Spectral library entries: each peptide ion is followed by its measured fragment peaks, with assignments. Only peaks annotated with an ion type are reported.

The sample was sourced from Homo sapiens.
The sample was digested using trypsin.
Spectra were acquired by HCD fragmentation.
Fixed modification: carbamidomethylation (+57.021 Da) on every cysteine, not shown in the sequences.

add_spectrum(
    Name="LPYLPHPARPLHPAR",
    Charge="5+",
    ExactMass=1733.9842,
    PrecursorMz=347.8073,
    mz=[110.073, 136.077, 172.109, 175.120, 207.126, 233.130, 235.121, 246.158, 261.125, 325.192, 325.390, 338.872, 343.212, 374.210, 384.559, 416.910, 459.279, 471.264, 499.294, 507.805, 535.338, 576.336, 624.862, 690.409],
    i=[27.5, 21.0, 13.8, 10.6, 6.8, 13.0, 22.6, 6.7, 10.2, 6.2, 5.4, 19.5, 18.3, 7.1, 11.4, 12.6, 4.8, 6.7, 5.4, 100.0, 5.8, 9.3, 25.3, 5.4],
    ion=["immonium H", "immonium Y", "y3^2+", "y1", "int(PH-CO)", "int(PY-CO)", "int(PH)", "y2", "int(PY)", "y14^5+", "y14^5+ isotope", "y9^3+", "y3", "b3", "y10^3+", "y11^3+", "y8^2+", "int(PYLP)", "y9-NH3^2+", "y9^2+", "int(PARPL)", "y10^2+", "y11^2+", "y6"]
)
ID confidence: 0.99